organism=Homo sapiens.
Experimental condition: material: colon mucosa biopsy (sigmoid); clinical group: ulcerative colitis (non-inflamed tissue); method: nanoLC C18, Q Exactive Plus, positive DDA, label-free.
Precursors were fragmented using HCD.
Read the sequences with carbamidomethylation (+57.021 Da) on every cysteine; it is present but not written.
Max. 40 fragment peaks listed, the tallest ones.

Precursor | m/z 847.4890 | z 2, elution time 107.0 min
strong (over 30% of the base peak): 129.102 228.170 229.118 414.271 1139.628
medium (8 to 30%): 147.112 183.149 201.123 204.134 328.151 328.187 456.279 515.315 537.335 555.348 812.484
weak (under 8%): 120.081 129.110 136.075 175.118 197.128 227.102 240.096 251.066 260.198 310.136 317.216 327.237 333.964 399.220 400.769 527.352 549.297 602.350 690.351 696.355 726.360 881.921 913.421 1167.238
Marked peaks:
  147.112 y1 +K
  204.134 y2 +G
  317.216 y3 +L
  414.271 y4 +P
  515.315 y5 +T
  602.350 y6 +S
  812.484 y8 +PL
  1139.628 y11 +PTE
  229.118 b2 +VE
  328.187 b3 +V
  456.279 b4 +K
  555.348 b5 +V
  129.102 y1-H2O
  537.335 b5-H2O
  201.123 a2
  527.352 a5
  197.128 int. VP
  227.102 int. EP
  228.170 int. VK
  327.237 int. VKV
  328.151 int. PTE
  399.220 int. PLST
Assignment: VEVKVPTEPLSTPLGK
Confidence: 0.99
Mods: none
Theoretical neutral mass: 1692.9662 Da
Matched intensity: 83%
Backbone bonds with an ion: 11 of 15
Protein match: V-set and immunoglobulin domain-containing protein 2 (VSIG2, Q96IQ7)
Location: 24-39
Neutral mass: 1692.963 Da
Order not shown by the fragments: V1-E2, P6-E8, P9-L10